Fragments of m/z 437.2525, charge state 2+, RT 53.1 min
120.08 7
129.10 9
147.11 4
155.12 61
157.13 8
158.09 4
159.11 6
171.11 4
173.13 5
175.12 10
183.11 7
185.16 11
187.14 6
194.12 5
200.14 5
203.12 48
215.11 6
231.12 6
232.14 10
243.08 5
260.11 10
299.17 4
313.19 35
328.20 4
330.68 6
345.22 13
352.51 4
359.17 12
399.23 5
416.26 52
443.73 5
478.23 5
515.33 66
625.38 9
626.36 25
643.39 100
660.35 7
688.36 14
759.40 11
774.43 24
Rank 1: VMQVALGR, 99%
Mods: none | Chemical formula: C37H68N12O10S | Monoisotopic mass: 872.4902 Da | Precursor mass error: +0.3 ppm | Matched intensity: 63% | Cleavages seen: 7 of 7 | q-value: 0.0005
Peak labels:
120.08 7 ?
129.10 9 ?
147.11 4 ?
155.12 61 ?
157.13 8 ?
158.09 4 y1-NH3+
159.11 6 ?
171.11 4 int(VA)
173.13 5 ?
175.12 10 y1+
183.11 7 ?
185.16 11 ?
187.14 6 ?
194.12 5 ?
200.14 5 ?
203.12 48 a2+
215.11 6 y2-NH3+
231.12 6 b2+
232.14 10 y2+
243.08 5 ?
260.11 10 int(MQ)
299.17 4 ?
313.19 35 ?
328.20 4 y3-NH3+
330.68 6 ?
345.22 13 y3+
352.51 4 ?
359.17 12 b3+
399.23 5 y4-NH3+
416.26 52 y4+
443.73 5 ?
478.23 5 ?
515.33 66 y5+
625.38 9 ?
626.36 25 y6-NH3+
643.39 100 y6+
660.35 7 ?
688.36 14 ?
759.40 11 ?
774.43 24 y7+

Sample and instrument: The sample originates from Arabidopsis thaliana. Experimental condition: material: leaf; extract: anti-GFP immunoprecipitate, on-bead tryptic digest. Digested with trypsin. Mass spectrometer: LTQ Orbitrap.